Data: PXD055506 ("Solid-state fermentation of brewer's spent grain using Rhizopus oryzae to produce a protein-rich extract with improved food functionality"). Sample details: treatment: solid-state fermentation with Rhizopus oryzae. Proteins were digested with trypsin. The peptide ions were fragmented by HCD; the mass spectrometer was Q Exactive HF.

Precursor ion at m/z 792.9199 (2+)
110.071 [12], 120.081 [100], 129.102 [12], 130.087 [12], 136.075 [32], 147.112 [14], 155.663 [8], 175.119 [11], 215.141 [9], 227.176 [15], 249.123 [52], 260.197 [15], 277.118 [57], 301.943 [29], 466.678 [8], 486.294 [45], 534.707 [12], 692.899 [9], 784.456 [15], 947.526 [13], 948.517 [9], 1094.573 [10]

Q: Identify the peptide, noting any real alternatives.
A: FELTFYALNPELK (99%)

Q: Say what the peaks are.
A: y1 (147.112), y2 (260.197), y4 (486.294), y7 (784.456), y8 (947.526), y9 (1094.573), b2 (277.118), y1-H2O (129.102), y1-NH3 (130.087), a2 (249.123), internal-LT (215.141), Imm-F (120.081), Imm-Y (136.075)